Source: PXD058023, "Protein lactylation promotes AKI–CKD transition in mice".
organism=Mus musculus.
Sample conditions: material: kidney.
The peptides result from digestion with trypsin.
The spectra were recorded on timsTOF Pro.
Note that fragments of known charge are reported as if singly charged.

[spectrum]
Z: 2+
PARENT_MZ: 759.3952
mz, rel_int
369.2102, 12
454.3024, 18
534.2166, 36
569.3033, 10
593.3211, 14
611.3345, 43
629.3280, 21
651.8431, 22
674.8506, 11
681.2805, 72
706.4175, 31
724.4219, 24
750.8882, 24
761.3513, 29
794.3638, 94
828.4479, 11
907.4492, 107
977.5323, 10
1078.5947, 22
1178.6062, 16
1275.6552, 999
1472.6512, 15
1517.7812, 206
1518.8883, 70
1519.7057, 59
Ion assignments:
| m/z | ion |
|---|---|
| 369.2102 | PAK[Lactyl] internal |
| 534.2166 | y(4)+ |
| 593.3211 | b(5)-H2O+ |
| 611.3345 | b(5)+ |
| 629.3280 | y(10)-H2O++ |
| 681.2805 | y(5)+ |
| 706.4175 | b(6)-H2O+ |
| 724.4219 | b(6)+ |
| 750.8882 | precursor-NH3++ |
| 794.3638 | y(6)+ |
| 907.4492 | y(7)+ |
| 1178.6062 | y(9)+ |
| 1275.6552 | y(10)+ |
| 1517.7812 | precursor+ |
Candidate: EIPAK[Lactyl]IIFEDDR [0.90]
Cleavages seen: 6 of 11
From protein: Adenosine 5'-monophosphoramidase HINT1 (Hint1, P70349)
Taxon: Mus musculus
Measured neutral mass: 1516.776 Da
Order not fixed by the main ion series: E1-I2, A4-K5, E9-R12